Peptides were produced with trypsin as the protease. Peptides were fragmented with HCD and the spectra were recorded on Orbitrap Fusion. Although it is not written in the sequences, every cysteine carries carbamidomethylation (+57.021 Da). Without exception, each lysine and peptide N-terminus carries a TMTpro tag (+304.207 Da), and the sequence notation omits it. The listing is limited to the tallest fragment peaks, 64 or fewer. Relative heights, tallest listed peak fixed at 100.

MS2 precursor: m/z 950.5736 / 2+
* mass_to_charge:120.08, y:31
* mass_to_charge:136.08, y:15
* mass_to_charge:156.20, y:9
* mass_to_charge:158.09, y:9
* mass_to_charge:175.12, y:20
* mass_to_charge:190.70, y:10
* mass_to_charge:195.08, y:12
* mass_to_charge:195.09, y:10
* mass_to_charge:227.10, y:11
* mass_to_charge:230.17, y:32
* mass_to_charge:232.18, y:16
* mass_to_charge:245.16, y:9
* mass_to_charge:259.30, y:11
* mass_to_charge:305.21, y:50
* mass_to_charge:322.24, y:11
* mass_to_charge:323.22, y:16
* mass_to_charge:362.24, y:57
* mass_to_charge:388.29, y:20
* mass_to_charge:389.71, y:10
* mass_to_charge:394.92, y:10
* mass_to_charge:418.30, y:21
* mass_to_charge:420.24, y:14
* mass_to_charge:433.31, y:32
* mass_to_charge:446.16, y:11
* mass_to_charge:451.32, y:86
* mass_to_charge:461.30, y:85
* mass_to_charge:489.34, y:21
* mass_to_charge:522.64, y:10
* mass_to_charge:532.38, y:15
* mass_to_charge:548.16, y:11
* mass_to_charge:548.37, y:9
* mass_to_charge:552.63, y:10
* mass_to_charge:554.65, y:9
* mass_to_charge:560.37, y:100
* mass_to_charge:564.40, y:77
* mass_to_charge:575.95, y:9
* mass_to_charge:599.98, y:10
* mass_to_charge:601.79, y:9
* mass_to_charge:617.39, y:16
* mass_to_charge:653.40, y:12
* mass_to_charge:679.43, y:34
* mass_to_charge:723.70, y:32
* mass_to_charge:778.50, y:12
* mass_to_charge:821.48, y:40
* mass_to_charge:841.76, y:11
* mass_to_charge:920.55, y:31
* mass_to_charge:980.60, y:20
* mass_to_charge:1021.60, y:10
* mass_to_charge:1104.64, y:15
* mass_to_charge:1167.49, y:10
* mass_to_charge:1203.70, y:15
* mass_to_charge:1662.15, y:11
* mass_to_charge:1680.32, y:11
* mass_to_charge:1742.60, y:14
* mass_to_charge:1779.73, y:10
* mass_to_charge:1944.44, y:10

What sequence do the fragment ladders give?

Converting the precursor at m/z 950.5736 (2+) to neutral mass gives 1899.133 Da.

y-ion ladder, read starting at the C-terminus, from H2O plus a proton (19.018):
y1 451.32: +432.30 = K(+304.21)
y2 564.40: +113.08 = L/I
y3 679.43: +115.03 = D
y4 778.50: +99.07 = V
y6 980.60: +202.10 = perhaps T + T
Gap between the last y ion and the whole peptide (MH+): 919.54 = an unresolved gap

Beginning at a proton (1.007), read the b ions from the N-terminus:
b1 362.24: +361.23 = G with the terminal +304.21
b2 461.30: +99.06 = V
b3 560.37: +99.07 = V
b5 821.48: +261.11 = a gap, perhaps F + N
b6 920.55: +99.07 = V
b7 1021.60: +101.05 = T

Given the precursor mass, the b ion at 1021.60 and the y ion at 778.50 break bonds that are 101.05 apart: T

That gives GVV<261.11>VTTVDLK; these steps do not settle the rest. Each L may be isoleucine.

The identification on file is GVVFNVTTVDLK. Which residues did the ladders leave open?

Gap 261.11 -> FN (261.111)
Calculated mass 1899.133 Da; observed 1899.133 Da.

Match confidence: very strong
Identified fragments:
m/z 451.32: y1+
m/z 564.40: y2+
m/z 679.43: y3+
m/z 778.50: y4+
m/z 980.60: y6+
m/z 362.24: b1+
m/z 461.30: b2+
m/z 560.37: b3+
m/z 821.48: b5+
m/z 920.55: b6+
m/z 1021.60: b7+
m/z 1104.64: b8-H2O+
m/z 1203.70: b9-H2O+
m/z 433.31: a2+
m/z 532.38: a3+
m/z 120.08: imm. F
m/z 305.21: whole tag